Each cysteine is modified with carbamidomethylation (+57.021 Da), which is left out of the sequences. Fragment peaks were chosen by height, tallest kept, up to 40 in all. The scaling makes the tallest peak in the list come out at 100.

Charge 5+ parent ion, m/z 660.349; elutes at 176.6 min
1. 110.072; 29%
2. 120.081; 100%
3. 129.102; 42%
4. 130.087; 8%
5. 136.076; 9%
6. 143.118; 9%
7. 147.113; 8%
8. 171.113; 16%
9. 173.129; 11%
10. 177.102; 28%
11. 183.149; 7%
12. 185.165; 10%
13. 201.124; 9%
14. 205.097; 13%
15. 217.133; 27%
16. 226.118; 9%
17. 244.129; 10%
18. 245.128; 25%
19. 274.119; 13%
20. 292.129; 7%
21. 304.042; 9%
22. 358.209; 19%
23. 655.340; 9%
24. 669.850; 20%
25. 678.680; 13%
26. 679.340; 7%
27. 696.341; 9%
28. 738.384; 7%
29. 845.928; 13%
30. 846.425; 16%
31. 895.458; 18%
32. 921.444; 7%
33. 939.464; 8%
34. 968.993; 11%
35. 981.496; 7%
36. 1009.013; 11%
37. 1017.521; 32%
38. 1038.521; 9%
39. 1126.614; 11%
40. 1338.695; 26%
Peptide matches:
1. IGFGSFVDKTVLPFVNTHPDKLRNPCPNK (0.90)
PTMs: only the fixed ones
Matched intensity: 87%
Bond coverage: 10 of 28
From protein: Integrin beta-2 (ITGB2, P05107)
Residues: 166-194
Order taken from the database: I1-G2, F3-L12, N16-T17, P19-D20, K21-C26, P27-N28
Fragment ions: H immonium (110.07), F immonium (120.08), y1-H2O (129.10), y1-NH3 (130.09), a2 (143.12), y1 (147.11), b2 (171.11), TV-CO internal (173.13), GF-CO internal (177.10), TV internal (201.12), GF internal (205.10), PF-CO internal (217.13), y2-NH3 (244.13), PF internal (245.13), FGS-H2O internal (274.12), FGS internal (292.13), y3 (358.21), y11^2+ (669.85), y17^3+ (678.68), PFVNTH internal (696.34), y12^2+ (738.38), y14^2+ (845.93), y14^2+ 13C (846.43), y15^2+ (895.46), y16^2+ (968.99), y8-NH3 (981.50), y17-NH3^2+ (1009.01), y17^2+ (1017.52), y9 (1126.61), y11 (1338.70)

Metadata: The sample was obtained from Homo sapiens. Sample conditions: material: peripheral blood mononuclear cells; treatment: untreated control; extract: cytoplasmic proteins; method: LC-MS/MS, Q Exactive. Digested with trypsin. These are HCD spectra.